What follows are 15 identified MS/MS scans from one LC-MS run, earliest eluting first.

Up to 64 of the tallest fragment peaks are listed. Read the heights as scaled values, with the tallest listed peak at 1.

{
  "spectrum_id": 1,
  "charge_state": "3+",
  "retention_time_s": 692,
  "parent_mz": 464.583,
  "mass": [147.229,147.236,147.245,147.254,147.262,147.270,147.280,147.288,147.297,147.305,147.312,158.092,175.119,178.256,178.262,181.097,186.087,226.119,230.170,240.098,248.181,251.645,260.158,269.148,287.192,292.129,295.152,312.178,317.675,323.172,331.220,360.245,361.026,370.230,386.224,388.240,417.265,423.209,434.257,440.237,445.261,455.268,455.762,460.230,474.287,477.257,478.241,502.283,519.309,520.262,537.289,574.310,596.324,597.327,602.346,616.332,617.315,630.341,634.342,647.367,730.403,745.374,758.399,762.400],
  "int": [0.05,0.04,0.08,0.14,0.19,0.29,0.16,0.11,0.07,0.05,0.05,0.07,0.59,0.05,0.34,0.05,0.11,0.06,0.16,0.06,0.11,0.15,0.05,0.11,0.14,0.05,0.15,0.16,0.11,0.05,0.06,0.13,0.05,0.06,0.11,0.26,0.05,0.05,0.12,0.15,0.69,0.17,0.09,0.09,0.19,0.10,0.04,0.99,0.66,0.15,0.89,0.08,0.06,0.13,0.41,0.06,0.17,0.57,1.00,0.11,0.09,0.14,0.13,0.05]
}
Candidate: [+229.1629]-GTGGQQPPQHR (confidence 0.99)
Intensity explained: 67%
Order not fixed by the main ion series: none
Interpreted peaks: 175.119: y1, 312.178: y2, 440.237: y3, 537.289: y4, 269.148: y4^2+, 634.342: y5, 317.675: y5^2+, 762.400: y6, 287.192: b1, 388.240: b2, 445.261: b3, 502.283: b4, 630.341: b5, 758.399: b6, 158.092: y1-17, 295.152: y2-17, 423.209: y3-17, 520.262: y4-17, 617.315: y5-17, 745.374: y6-17, 370.230: b2-18, 360.245: a2, 417.265: a3, 474.287: a4, 602.346: a5, 730.403: a6, 186.087: int GQ, 226.119: int QP, 323.172: int QPP, 460.230: int PPQH, 230.170: cleaved tag

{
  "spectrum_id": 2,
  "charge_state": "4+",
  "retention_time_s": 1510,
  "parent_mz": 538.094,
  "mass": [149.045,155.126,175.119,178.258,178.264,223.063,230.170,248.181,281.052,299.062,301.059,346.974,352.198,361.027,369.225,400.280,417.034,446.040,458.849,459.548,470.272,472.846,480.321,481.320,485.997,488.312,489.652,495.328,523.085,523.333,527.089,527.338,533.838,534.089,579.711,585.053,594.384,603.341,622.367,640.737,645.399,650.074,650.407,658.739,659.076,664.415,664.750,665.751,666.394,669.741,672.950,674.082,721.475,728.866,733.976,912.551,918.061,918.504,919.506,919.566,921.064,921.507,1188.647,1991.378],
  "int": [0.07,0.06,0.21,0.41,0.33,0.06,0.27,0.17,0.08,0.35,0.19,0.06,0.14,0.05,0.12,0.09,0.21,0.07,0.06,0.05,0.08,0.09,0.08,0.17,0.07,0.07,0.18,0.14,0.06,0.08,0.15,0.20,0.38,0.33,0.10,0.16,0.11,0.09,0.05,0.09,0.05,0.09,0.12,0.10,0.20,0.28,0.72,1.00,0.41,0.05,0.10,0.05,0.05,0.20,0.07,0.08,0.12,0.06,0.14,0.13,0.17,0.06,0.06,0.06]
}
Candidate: [+229.1629]-K[+229.1629]K[+229.1629]PNATRPVTPPR (confidence 0.90)
Intensity explained: 25%
Order not fixed by the main ion series: K1-K2, P3-R7, P8-V9
Interpreted peaks: 175.119: y1, 369.225: y3, 470.272: y4, 666.394: y6, 603.341: y11^2+, 472.846: b2^2+, 495.328: b7^3+, 594.384: b10^3+, 352.198: y3-17, 1188.647: y11-17, 733.976: b7-17^2+, 533.838: precursor-17^4+, 230.170: cleaved tag, 534.089: precursor-17^4+ isotope

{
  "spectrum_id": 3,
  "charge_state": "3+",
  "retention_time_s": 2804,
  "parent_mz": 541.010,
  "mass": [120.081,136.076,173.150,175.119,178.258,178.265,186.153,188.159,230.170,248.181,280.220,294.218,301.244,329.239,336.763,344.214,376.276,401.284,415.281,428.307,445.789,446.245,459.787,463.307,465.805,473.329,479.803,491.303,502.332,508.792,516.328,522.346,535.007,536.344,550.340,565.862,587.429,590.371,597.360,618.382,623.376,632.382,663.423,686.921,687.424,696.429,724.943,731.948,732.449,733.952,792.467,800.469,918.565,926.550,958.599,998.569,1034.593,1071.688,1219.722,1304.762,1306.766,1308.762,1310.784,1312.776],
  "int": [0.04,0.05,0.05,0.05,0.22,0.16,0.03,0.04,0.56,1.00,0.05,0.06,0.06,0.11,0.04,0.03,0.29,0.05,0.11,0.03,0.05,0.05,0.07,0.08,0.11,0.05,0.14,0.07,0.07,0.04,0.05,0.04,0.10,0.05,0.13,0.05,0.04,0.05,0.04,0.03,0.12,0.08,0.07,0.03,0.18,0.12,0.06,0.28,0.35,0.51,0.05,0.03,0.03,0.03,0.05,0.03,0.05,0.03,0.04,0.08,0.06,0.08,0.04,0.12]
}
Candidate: [+229.1629]-K[+229.1629]LEELSSK[+229.1629] (confidence 0.99)
Intensity explained: 29%
Protein: Fatty acid synthase (Fasn, G3GXD7)
Order not fixed by the main ion series: L2-E3
Interpreted peaks: 376.276: y1, 463.307: y2, 550.340: y3, 663.423: y4, 792.467: y5, 1034.593: y7, 587.429: b1, 294.218: b1^2+, 415.281: b3^2+, 958.599: b4, 479.803: b4^2+, 1071.688: b5, 536.344: b5^2+, 623.376: b7^2+, 508.792: y7-18^2+, 535.007: precursor-18^3+, 230.170: cleaved tag

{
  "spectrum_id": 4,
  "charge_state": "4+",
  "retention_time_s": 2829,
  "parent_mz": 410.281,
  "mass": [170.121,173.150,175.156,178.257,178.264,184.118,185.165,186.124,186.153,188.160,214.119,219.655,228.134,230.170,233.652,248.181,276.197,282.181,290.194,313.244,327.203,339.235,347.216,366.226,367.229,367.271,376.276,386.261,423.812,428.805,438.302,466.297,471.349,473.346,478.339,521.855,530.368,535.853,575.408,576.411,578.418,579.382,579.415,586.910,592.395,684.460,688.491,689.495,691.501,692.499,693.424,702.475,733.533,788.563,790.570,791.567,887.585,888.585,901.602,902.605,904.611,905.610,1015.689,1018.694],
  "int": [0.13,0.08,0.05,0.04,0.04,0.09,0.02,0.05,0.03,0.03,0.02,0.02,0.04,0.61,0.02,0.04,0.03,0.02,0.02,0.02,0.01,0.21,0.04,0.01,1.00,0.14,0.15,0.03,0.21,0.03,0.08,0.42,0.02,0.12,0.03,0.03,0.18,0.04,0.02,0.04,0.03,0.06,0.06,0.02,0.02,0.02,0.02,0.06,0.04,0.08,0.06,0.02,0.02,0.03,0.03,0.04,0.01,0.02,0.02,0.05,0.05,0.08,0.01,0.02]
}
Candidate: [+229.1629]-HVLNVLK[+229.1629]K[+229.1629] (confidence 0.99)
Intensity explained: 72%
Protein: Glutathione synthetase (Gss, G3HAP7)
Order not fixed by the main ion series: none
Interpreted peaks: 376.276: y1, 733.533: y2, 367.271: y2^2+, 423.812: y3^2+, 473.346: y4^2+, 530.368: y5^2+, 586.910: y6^2+, 367.229: b1, 184.118: b1^2+, 466.297: b2, 233.652: b2^2+, 579.382: b3, 290.194: b3^2+, 693.424: b4, 347.216: b4^2+, 521.855: y5-17^2+, 339.235: a1, 438.302: a2, 186.124: int NV-28, 214.119: int NV, 228.134: int LN, 327.203: int VLN, 471.349: int LK[+229.1629], 684.460: int NVLK[+229.1629], 230.170: cleaved tag

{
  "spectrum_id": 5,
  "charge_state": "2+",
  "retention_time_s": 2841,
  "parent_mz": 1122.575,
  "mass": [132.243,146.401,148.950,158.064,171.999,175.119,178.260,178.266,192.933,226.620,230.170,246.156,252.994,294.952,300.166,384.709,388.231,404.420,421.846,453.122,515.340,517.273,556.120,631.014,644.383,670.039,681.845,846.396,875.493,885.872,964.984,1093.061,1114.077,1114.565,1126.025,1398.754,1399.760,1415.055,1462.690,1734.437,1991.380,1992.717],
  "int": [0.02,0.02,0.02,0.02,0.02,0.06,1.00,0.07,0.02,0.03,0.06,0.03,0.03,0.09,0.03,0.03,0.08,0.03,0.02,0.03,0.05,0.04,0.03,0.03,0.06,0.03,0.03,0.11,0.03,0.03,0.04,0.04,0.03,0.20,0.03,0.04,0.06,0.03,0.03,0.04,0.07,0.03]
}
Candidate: [+229.1629]-TLAEINANRADAEEEAAAR (confidence 0.90)
Intensity explained: 20%
Order not fixed by the main ion series: T1-A3, I5-D11, A12-E14
Interpreted peaks: 175.119: y1, 246.156: y2, 388.231: y4, 517.273: y5, 846.396: y8, 515.340: b3, 644.383: b4, 1398.754: b11, 300.166: y3-17, 230.170: cleaved tag

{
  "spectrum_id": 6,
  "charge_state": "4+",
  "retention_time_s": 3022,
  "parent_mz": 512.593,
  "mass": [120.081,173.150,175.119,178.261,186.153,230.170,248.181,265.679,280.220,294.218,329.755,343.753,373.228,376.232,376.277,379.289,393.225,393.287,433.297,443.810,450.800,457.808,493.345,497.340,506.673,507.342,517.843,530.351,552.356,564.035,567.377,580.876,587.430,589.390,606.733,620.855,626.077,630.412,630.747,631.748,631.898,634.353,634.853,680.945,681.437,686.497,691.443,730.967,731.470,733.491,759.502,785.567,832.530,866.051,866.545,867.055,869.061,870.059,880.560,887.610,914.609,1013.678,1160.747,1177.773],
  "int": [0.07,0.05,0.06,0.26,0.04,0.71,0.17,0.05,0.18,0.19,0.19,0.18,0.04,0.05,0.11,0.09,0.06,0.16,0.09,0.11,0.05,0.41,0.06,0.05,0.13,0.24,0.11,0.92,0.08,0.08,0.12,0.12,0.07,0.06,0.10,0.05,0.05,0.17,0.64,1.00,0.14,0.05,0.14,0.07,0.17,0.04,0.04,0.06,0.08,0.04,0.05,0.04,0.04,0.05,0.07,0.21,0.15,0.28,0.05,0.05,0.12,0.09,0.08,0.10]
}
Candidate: [+229.1629]-K[+229.1629]VVEVFK[+229.1629]PGK[+229.1629] (confidence 0.99)
Intensity explained: 48%
Order not fixed by the main ion series: none
Interpreted peaks: 376.277: y1, 433.297: y2, 530.351: y3, 265.679: y3^2+, 887.610: y4, 517.843: y5^2+, 567.377: y6^2+, 631.898: y7^2+, 681.437: y8^2+, 730.967: y9^2+, 587.430: b1, 294.218: b1^2+, 686.497: b2, 343.753: b2^2+, 785.567: b3, 393.287: b3^2+, 914.609: b4, 457.808: b4^2+, 1013.678: b5, 507.342: b5^2+, 1160.747: b6, 580.876: b6^2+, 759.502: b7^2+, 506.673: b7^3+, 120.081: F immonium, 230.170: cleaved tag, 731.470: y9^2+ isotope

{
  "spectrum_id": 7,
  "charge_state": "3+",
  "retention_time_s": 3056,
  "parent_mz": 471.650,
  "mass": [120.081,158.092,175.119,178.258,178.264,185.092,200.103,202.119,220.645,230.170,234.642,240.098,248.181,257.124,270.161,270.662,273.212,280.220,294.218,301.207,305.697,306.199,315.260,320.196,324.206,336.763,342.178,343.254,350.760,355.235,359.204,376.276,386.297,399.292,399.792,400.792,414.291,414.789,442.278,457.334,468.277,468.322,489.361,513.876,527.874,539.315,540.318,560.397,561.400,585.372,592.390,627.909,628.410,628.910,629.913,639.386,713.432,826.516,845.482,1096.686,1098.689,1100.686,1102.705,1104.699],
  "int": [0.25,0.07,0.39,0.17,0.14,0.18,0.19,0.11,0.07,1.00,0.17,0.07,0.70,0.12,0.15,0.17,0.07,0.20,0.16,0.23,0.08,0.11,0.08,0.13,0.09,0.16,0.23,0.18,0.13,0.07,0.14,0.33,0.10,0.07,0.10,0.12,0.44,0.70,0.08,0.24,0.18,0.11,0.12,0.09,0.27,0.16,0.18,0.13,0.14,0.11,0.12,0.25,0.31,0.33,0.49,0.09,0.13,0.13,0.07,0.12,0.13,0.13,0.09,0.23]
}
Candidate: [+229.1629]-K[+229.1629]IQLLPSR (confidence 0.98)
Intensity explained: 30%
Order not fixed by the main ion series: P6-S7
Interpreted peaks: 175.119: y1, 359.204: y3, 585.372: y5, 713.432: y6, 826.516: y7, 294.218: b1^2+, 350.760: b2^2+, 414.789: b3^2+, 527.874: b5^2+, 158.092: y1-17, 342.178: y3-17, 355.235: int IQL, 468.322: int IQLL, 230.170: cleaved tag

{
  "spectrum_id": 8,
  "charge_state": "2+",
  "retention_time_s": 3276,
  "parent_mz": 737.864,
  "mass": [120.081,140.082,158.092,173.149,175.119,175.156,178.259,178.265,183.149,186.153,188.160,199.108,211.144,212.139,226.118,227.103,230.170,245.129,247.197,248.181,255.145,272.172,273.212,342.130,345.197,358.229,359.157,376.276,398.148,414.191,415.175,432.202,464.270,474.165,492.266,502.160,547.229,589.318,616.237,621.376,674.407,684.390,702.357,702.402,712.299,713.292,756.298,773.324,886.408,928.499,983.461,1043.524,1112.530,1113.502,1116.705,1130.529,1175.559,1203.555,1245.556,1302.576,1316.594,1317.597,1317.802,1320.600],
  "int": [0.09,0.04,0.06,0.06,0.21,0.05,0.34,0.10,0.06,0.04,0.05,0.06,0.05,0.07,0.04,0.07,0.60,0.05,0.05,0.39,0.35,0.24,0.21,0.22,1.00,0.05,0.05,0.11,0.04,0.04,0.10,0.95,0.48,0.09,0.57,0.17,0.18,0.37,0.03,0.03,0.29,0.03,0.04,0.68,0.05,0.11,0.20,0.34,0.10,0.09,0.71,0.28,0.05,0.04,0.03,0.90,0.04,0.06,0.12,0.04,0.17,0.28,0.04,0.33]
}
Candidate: [+229.1629]-DFPLPEDC[+57.0215]PR (confidence 0.99)
Intensity explained: 76%
Order not fixed by the main ion series: P5-E6
Interpreted peaks: 175.119: y1, 272.172: y2, 432.202: y3, 547.229: y4, 773.324: y6, 886.408: y7, 983.461: y8, 1130.529: y9, 345.197: b1, 492.266: b2, 589.318: b3, 702.402: b4, 928.499: b6, 1043.524: b7, 1203.555: b8, 158.092: y1-17, 255.145: y2-17, 414.191: y3-18, 415.175: y3-17, 756.298: y6-17, 1113.502: y9-17, 684.390: b4-18, 464.270: a2, 674.407: a4, 1175.559: a8, 183.149: int PL-28, 199.108: int PE-28, 211.144: int PL, 227.103: int PE, 245.129: int FP, 342.130: int PED, 502.160: int PEDC[+57.0215], 712.299: int PLPEDC[+57.0215], 120.081: F immonium, 230.170: cleaved tag

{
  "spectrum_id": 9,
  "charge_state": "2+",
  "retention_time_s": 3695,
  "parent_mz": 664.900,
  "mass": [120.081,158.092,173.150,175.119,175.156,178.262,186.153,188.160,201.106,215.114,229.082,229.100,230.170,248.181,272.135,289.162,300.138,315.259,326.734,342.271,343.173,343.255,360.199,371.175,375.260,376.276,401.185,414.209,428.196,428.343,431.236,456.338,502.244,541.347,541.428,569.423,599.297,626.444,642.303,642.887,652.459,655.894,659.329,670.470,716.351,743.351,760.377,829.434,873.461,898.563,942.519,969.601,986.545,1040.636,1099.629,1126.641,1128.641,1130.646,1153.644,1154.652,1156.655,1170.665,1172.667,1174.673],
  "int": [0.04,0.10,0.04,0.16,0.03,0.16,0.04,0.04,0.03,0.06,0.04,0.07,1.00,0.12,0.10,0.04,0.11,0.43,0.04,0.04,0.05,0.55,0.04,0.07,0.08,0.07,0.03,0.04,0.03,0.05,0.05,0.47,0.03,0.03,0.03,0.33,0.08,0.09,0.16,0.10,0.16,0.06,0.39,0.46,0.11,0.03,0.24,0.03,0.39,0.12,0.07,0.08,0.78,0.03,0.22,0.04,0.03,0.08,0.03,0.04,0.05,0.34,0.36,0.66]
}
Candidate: [+229.1629]-ILLTPMAAGGR (confidence 0.99)
Intensity explained: 68%
Order not fixed by the main ion series: P5-M6
Interpreted peaks: 175.119: y1, 289.162: y3, 360.199: y4, 431.236: y5, 659.329: y7, 760.377: y8, 873.461: y9, 986.545: y10, 343.255: b1, 456.338: b2, 569.423: b3, 670.470: b4, 898.563: b6, 969.601: b7, 1040.636: b8, 158.092: y1-17, 215.114: y2-17, 272.135: y3-17, 343.173: y4-17, 414.209: y5-17, 642.303: y7-17, 743.351: y8-17, 652.459: b4-18, 315.259: a1, 428.343: a2, 541.428: a3, 655.894: precursor-18^2+, 201.106: int PM-28, 229.100: int PM, 300.138: int PMA, 371.175: int PMAA, 401.185: int TPMA, 428.196: int PMAAG, 230.170: cleaved tag

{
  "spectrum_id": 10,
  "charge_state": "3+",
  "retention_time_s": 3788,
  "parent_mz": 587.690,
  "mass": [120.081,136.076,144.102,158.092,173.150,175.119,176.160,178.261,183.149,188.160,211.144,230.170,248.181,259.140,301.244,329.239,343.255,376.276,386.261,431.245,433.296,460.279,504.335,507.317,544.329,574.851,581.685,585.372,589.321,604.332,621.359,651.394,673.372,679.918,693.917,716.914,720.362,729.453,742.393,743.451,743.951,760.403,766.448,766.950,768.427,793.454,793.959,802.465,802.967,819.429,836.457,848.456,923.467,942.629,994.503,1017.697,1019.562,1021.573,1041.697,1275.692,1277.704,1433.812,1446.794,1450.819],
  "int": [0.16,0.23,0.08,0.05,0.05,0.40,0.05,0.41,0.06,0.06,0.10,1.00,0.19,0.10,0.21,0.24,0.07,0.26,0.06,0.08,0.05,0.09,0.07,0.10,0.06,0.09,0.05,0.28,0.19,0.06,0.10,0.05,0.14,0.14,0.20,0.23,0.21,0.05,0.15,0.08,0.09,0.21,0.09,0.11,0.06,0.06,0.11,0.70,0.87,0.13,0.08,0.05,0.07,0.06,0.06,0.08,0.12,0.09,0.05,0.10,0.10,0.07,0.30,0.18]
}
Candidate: [+229.1629]-VMEMVK[+229.1629]PLVTR (confidence 0.99)
Intensity explained: 37%
Order not fixed by the main ion series: P7-L8
Interpreted peaks: 175.119: y1, 585.372: y5, 942.629: y6, 1041.697: y7, 651.394: y9^2+, 716.914: y10^2+, 329.239: b1, 460.279: b2, 589.321: b3, 720.362: b4, 819.429: b5, 693.917: b8^2+, 743.451: b9^2+, 158.092: y1-17, 259.140: y2-17, 301.244: a1, 581.685: precursor-18^3+, 230.170: cleaved tag, 743.951: b9^2+ isotope

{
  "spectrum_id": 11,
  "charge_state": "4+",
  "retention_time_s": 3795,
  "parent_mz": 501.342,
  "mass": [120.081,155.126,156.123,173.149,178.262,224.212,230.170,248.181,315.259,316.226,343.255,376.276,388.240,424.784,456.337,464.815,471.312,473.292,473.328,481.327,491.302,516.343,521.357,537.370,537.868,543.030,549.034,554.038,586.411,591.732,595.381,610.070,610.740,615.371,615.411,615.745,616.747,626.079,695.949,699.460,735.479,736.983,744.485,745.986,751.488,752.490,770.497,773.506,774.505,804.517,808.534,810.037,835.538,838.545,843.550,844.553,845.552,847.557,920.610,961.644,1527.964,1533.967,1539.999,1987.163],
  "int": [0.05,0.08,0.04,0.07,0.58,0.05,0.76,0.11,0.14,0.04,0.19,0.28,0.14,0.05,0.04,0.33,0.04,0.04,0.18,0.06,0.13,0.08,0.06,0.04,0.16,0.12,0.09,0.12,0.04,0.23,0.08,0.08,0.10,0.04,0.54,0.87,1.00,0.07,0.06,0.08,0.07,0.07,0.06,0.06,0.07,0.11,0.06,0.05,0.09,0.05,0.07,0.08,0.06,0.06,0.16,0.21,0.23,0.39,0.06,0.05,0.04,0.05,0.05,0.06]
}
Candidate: [+229.1629]-IIK[+229.1629]DILK[+229.1629]DK[+229.1629] (confidence 0.99)
Intensity explained: 29%
Order not fixed by the main ion series: none
Interpreted peaks: 376.276: y1, 491.302: y2, 424.784: y3^2+, 961.644: y4, 481.327: y4^2+, 537.868: y5^2+, 595.381: y6^2+, 516.343: y7^3+, 554.038: y8^3+, 343.255: b1, 456.337: b2, 464.815: b4^2+, 521.357: b5^2+, 543.030: b8^3+, 473.292: y2-18, 315.259: a1, 699.460: int IK[+229.1629]DI, 230.170: cleaved tag

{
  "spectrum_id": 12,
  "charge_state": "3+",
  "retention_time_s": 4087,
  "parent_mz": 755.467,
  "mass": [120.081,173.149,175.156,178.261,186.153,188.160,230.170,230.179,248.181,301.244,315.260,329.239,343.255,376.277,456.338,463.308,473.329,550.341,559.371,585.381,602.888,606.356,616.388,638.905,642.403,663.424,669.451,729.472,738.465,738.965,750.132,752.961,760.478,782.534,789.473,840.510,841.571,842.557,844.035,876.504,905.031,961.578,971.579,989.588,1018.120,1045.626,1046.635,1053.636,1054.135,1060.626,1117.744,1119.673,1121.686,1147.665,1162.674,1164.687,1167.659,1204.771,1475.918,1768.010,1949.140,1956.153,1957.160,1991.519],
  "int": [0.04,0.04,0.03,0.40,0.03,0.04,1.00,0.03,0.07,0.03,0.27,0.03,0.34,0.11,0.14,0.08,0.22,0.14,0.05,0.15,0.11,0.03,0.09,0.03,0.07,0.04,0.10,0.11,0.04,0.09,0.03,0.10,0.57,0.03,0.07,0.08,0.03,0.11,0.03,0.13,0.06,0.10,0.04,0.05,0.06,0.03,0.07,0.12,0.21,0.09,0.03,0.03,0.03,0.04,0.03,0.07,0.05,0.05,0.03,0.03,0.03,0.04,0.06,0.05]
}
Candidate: [+229.1629]-ILEGFSLASK[+229.1629]PLSSK[+229.1629] (confidence 0.99)
Intensity explained: 61%
Order not fixed by the main ion series: none
Interpreted peaks: 376.277: y1, 463.308: y2, 550.341: y3, 663.424: y4, 760.478: y5, 1117.744: y6, 559.371: y6^2+, 1204.771: y7, 602.888: y7^2+, 1475.918: y10, 738.465: y10^2+, 840.510: y12^2+, 905.031: y13^2+, 961.578: y14^2+, 343.255: b1, 456.338: b2, 585.381: b3, 642.403: b4, 789.473: b5, 876.504: b6, 989.588: b7, 1060.626: b8, 1147.665: b9, 752.961: b10^2+, 971.579: b7-18, 315.260: a1, 120.081: F immonium, 230.170: cleaved tag
Likely also present: [+229.1629]-VSSLLLPVPK[+229.1629], charge 2, m/z 756.00; its peaks: 473.329: y2, 616.388: b4, 669.451: y4, 729.472: b5, 782.534: y5, 842.557: b6

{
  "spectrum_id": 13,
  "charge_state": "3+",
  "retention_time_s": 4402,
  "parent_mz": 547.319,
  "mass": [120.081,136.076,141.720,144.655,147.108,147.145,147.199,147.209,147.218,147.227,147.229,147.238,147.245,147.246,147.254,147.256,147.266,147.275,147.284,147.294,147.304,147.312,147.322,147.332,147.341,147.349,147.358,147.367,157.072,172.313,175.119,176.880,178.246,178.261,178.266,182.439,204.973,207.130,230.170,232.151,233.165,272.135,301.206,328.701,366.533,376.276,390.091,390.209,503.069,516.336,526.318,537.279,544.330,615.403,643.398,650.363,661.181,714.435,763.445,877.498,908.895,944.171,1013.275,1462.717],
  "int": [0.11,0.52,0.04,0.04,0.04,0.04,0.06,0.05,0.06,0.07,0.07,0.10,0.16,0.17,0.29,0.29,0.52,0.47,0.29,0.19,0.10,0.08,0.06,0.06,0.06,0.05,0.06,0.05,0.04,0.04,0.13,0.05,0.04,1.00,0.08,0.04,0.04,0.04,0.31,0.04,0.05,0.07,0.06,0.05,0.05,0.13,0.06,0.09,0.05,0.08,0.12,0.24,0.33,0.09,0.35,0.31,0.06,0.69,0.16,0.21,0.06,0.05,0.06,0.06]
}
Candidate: [+229.1629]-AVGSVAYLLFTNR (confidence 0.99)
Intensity explained: 41%
Order not fixed by the main ion series: V2-S4, T11-N12
Interpreted peaks: 175.119: y1, 390.209: y3, 537.279: y4, 650.363: y5, 763.445: y6, 301.206: b1, 544.330: b4, 643.398: b5, 714.435: b6, 877.498: b7, 272.135: y2-17, 526.318: b4-18, 516.336: a4, 615.403: a5, 120.081: F immonium, 136.076: Y immonium, 230.170: cleaved tag

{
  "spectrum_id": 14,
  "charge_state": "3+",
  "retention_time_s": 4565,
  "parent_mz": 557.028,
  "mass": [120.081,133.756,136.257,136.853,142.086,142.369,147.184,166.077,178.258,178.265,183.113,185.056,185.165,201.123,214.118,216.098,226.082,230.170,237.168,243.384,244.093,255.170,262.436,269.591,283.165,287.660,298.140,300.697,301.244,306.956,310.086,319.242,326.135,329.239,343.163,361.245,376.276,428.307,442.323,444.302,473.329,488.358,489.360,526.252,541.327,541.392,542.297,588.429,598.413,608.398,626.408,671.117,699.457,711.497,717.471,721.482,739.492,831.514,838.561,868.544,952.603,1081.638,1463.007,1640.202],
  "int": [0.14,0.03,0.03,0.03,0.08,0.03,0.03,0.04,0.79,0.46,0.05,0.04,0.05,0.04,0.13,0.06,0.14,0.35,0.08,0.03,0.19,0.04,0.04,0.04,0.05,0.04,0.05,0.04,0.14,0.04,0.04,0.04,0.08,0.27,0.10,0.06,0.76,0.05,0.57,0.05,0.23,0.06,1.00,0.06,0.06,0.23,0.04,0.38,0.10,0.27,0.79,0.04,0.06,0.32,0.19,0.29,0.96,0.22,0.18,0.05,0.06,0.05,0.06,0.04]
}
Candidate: [+229.1629]-VLPSIVNEVLK[+229.1629] (confidence 0.99)
Intensity explained: 69%
Order not fixed by the main ion series: P3-S4
Interpreted peaks: 376.276: y1, 489.360: y2, 588.429: y3, 717.471: y4, 831.514: y5, 329.239: b1, 442.323: b2, 626.408: b4, 739.492: b5, 838.561: b6, 952.603: b7, 1081.638: b8, 699.457: y4-18, 608.398: b4-18, 721.482: b5-18, 301.244: a1, 598.413: a4, 711.497: a5, 183.113: int SI-18, 201.123: int SI, 214.118: int VN, 216.098: int NE-28, 226.082: int NE-18, 244.093: int NE, 343.163: int VNE, 230.170: cleaved tag

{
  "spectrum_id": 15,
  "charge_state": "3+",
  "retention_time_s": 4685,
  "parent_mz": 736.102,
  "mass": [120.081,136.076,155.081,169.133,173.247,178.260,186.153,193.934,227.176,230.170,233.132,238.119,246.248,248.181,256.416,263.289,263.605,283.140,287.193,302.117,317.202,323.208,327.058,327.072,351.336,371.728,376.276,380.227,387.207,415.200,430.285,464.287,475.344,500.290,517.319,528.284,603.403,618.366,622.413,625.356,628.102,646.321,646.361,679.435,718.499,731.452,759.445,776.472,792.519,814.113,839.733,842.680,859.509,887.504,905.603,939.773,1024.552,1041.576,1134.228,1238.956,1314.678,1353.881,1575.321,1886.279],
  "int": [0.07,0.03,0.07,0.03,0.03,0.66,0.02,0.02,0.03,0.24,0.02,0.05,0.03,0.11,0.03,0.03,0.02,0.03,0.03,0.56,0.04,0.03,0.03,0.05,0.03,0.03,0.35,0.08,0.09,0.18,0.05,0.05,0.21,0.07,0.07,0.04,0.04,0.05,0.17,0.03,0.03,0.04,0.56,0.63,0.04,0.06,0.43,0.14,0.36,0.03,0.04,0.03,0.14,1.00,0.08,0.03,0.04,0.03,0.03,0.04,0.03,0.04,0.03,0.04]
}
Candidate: [+229.1629]-SLSEIQPGM[+15.9949]LLIGFVK[+229.1629] (confidence 0.99)
Intensity explained: 71%
Order not fixed by the main ion series: P7-G8, M9-L10
Interpreted peaks: 376.276: y1, 475.344: y2, 622.413: y3, 679.435: y4, 792.519: y5, 905.603: y6, 317.202: b1, 430.285: b2, 517.319: b3, 646.361: b4, 759.445: b5, 887.504: b6, 1041.576: b8, 1024.552: b8-17, 618.366: a4, 731.452: a5, 859.509: a6, 155.081: int PG, 227.176: int LL, 283.140: int QPG, 302.117: int PGM[+15.9949], 415.200: int PGM[+15.9949]L, 528.284: int PGM[+15.9949]LL, 120.081: F immonium, 230.170: cleaved tag

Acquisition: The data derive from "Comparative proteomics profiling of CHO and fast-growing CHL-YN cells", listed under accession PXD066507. The sample derives from Cricetulus griseus. The study compares the proteomes of antibody-producing Chinese hamster lung (CHL-YN) cells, antibody-producing CHO-K1 cells and Chinese hamster lung tissue. The aim is to find which features of the fast-growing CHL-YN host come from the tissue and which are unique to the cell line. Biological triplicates of each group were TMT10plex-labelled, pooled and fractionated into 24 fractions, so each run holds all groups. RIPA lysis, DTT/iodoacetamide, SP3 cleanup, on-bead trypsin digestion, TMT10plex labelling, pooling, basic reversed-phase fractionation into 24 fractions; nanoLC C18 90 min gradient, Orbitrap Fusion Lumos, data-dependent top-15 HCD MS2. Conditions of this sample: tmt channels: CHO-K1-IgG cells, CHL-YN-IgG cells, lung tissue (triplicates); fraction: 23. The protein sample was treated with trypsin for digestion. Data were collected with HCD fragmentation on Orbitrap Fusion Lumos.